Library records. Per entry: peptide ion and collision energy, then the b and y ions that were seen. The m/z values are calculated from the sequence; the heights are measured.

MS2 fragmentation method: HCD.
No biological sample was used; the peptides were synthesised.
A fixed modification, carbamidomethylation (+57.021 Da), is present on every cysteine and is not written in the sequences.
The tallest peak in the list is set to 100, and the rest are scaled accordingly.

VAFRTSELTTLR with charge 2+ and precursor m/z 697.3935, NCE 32
171.113	25 = b2
175.119	100 = y1
603.382	50 = y5
791.405	50 = b7
819.457	50 = y7
920.505	100 = y8
1106.584	25 = b10
1219.668	25 = b11

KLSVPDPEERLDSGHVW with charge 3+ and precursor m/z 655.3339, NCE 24
205.097	21 = y1
242.186	7 = b2
304.166	18 = y2
329.218	3 = b3
428.287	15 = b4
441.224	1 = y3
549.770	12 = y9++
585.278	5 = y5
640.366	46 = b6
662.818	100 = y11++
690.362	7 = b12++
720.331	1 = y12++
762.389	10 = b14++
768.857	56 = y13++
818.392	6 = y14++
830.918	41 = b15++
861.908	35 = y15++
866.462	6 = b8
880.452	12 = b16++
918.450	19 = y16++

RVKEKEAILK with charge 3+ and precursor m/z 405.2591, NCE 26
147.113	46 = y1
256.177	5 = b2
257.161	5 = b4++
260.197	16 = y2
321.208	23 = b5++
351.231	5 = y6++
384.272	10 = b3
385.730	11 = b6++
421.248	29 = b7++
444.318	13 = y4
477.790	100 = b8++
513.314	13 = b4
534.332	92 = b9++
573.361	23 = y5
641.409	4 = b5
701.456	4 = y6
770.452	4 = b6
841.489	5 = b7

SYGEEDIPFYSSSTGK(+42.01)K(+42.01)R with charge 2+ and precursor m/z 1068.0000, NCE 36
175.119	6 = y1
251.103	8 = b2
308.124	6 = b3
345.224	2 = y2
437.167	4 = b4
566.209	1 = b5
572.352	4 = y4
673.399	3 = y5
681.236	3 = b6
760.431	4 = y6
847.463	7 = y7
934.495	15 = y8
1097.559	11 = y9
1244.627	5 = y10
1341.680	100 = y11
1454.764	3 = y12
1569.791	1 = y13

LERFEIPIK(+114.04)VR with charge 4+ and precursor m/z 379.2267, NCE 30
175.119	17 = y1
242.826	1 = y5+++
243.134	2 = b2
274.187	34 = y2
315.208	1 = y4++
338.177	13 = b5++
363.735	29 = y5++
394.719	4 = b6++
399.235	6 = b3
443.245	2 = b7++
516.325	53 = y3
546.303	9 = b4
629.409	25 = y4
675.346	100 = b5
726.462	12 = y5
788.430	19 = b6

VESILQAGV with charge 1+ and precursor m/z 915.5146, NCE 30
175.108	26 = y2
229.118	62 = b2
316.150	100 = b3
374.203	26 = y4
429.234	54 = b4
542.318	24 = b5
670.377	21 = b6
741.414	27 = b7

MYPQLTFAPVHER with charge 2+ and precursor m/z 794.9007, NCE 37
175.119	30 = y1
295.111	7 = b2
304.162	11 = y2
354.693	1 = y6++
392.164	1 = b3
441.220	14 = y3
478.751	1 = y8++
520.222	2 = b4
540.289	4 = y4
637.342	79 = y5
647.849	2 = y11++
708.379	48 = y6
855.447	60 = y7
956.495	100 = y8
1069.579	78 = y9
1197.637	17 = y10
1294.690	27 = y11

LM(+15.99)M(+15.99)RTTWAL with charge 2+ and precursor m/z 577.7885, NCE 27
132.102	72 = y1
203.139	64 = y2
261.127	12 = b2
383.683	10 = b6++
389.218	12 = y3
476.723	78 = b7++
512.241	100 = b8++
521.246	17 = y8++
564.263	7 = b4
665.311	12 = b5
747.415	4 = y6
766.359	57 = b6
894.450	71 = y7
952.438	75 = b7
1023.475	65 = b8
1041.486	11 = y8

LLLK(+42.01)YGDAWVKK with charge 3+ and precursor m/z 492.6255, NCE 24
147.113	2 = y1
227.175	17 = b2
275.208	2 = y2
316.200	4 = y5++
340.259	1 = b3
374.276	2 = y3
402.224	1 = y7++
483.756	6 = y8++
510.365	2 = b4
560.355	2 = y4
568.809	20 = y9++
625.351	100 = y10++
631.393	3 = y5
681.893	29 = y11++
746.420	2 = y6
803.441	5 = y7
966.504	12 = y8
1136.610	1 = y9

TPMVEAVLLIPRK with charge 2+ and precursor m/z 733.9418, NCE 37
147.113	12 = y1
199.108	24 = b2
330.148	44 = b3
400.267	33 = y3
429.217	20 = b4
513.351	21 = y4
558.259	10 = b5
626.435	31 = y5
629.296	11 = b6
683.418	6 = y12++
728.365	4 = b7
739.519	49 = y6
838.587	41 = y7
909.624	59 = y8
1038.667	100 = y9
1137.735	50 = y10
1268.776	29 = y11

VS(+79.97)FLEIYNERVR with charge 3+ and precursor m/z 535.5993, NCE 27
175.119	8 = y1
215.648	3 = y3++
267.074	13 = b2
418.722	13 = y6++
430.288	4 = y3
475.264	45 = y7++
539.786	100 = y8++
596.328	91 = y9++
669.862	84 = y10++
753.361	41 = y11++

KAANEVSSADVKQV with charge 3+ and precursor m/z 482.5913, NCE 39
118.086	11 = y1
200.139	5 = b2
246.145	19 = y2
257.635	4 = b5++
271.176	9 = b3
307.169	1 = b6++
350.685	4 = b7++
374.240	41 = y3
385.219	17 = b4
473.308	12 = y4
514.262	100 = b5
588.335	11 = y5
613.330	13 = b6
659.372	5 = y6
700.362	4 = b7
746.404	3 = y7
787.394	3 = b8
833.436	4 = y8
973.458	3 = b10